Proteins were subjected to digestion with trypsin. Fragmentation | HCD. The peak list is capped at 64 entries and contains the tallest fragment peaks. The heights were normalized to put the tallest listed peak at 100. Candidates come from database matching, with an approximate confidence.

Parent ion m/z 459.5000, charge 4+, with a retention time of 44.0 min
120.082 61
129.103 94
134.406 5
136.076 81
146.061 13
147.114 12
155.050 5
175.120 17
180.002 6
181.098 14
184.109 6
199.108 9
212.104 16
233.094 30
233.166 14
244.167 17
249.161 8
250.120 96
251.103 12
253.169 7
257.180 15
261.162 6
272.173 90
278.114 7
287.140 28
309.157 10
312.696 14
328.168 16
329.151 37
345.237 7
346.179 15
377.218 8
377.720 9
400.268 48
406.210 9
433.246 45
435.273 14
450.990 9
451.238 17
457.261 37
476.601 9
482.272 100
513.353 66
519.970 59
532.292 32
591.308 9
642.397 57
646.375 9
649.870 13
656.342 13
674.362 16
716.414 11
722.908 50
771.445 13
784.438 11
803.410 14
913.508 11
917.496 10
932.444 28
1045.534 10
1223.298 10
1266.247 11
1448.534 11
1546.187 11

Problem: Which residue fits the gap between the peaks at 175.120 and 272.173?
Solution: The two peaks differ by 97.053; this matches proline (P), residue mass 97.053.

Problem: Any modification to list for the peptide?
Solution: Yes, it has deamidation on N7.

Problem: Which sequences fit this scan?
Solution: NYIFLRN[Deamidated]AAEELKPR
Confidence: 90%
Lower-ranked matches: none close

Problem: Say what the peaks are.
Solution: 482.27 = y12+++, 250.12 = a2, 272.17 = y2, 136.08 = immonium Y, 513.35 = y4, 120.08 = immonium F, 519.97 = y13+++, 642.40 = y5, 722.91 = y12++, 400.27 = y3, 433.25 = y11+++, 457.26 = y8++, 532.29 = FLRN[Deamidated] internal, 175.12 = y1, 257.18 = y4++, 312.70 = y5-H2O++, 233.17 = IF-CO internal, 771.45 = y6, 913.51 = y8, 377.22 = y6-H2O++, 278.11 = b2, 261.16 = IF internal

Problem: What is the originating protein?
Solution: mRNA export factor RAE1 (RAE1, P78406), residues 351 to 365.

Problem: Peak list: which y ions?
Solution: y1, y2, y3, y4, y5, y6, y8, y11, y12 and y13.

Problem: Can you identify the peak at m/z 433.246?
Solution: Peak at m/z 433.246, assigned y11+++: the last 11 residues (LRNAAEELKPR), charge 3+.